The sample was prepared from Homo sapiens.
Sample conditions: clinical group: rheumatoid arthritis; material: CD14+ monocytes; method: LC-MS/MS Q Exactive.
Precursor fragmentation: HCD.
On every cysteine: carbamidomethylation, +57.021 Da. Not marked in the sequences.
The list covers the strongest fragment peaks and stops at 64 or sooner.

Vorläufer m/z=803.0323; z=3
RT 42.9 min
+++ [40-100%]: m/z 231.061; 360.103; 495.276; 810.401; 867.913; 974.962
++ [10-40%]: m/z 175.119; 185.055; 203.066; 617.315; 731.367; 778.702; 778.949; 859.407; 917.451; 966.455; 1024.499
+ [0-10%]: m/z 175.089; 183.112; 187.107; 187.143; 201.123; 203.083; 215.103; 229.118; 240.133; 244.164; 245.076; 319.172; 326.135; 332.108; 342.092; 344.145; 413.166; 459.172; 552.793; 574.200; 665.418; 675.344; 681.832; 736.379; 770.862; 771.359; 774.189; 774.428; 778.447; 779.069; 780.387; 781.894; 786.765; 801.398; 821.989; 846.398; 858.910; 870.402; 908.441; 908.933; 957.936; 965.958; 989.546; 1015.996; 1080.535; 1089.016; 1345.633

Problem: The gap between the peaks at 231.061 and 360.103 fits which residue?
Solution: Gap of 129.042 observed, consistent with residue mass 129.043 for glutamate (E).

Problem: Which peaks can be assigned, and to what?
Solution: 974.962 [y18^2], 810.401 [y15^2], 867.913 [y16^2], 360.103 [b3], 231.061 [b2], 495.276 [y9^2], 917.451 [y17^2], 1024.499 [y19^2], 203.066 [a2], 859.407 [y16-17^2], 966.455 [y18-17^2], 175.119 [y1], 617.315 [y11^2], 731.367 [y13^2], 989.546 [y9], 342.092 [b3-18], 801.398 [y15-18^2], 858.910 [y16-18^2], 908.933 [y17-17^2], 459.172 [b4], 332.108 [a3], 574.200 [b5], 681.832 [y12^2], 781.894 [y14^2], 552.793 [y10^2], 908.441 [y17-18^2], 965.958 [y18-18^2], 1345.633 [y12-17], 229.118 [internal EV], 319.172 [y3], 326.135 [internal DEV-18], 245.076 [internal DE], 187.107 [internal VD-28], 183.112 [internal TV-18], 344.145 [internal DEV], 1089.016 [y20^2], 215.103 [internal VD], 201.123 [internal TV]

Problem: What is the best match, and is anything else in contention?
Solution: DDEVDVDGTVEEDLGKSREGSR, very strong, 99%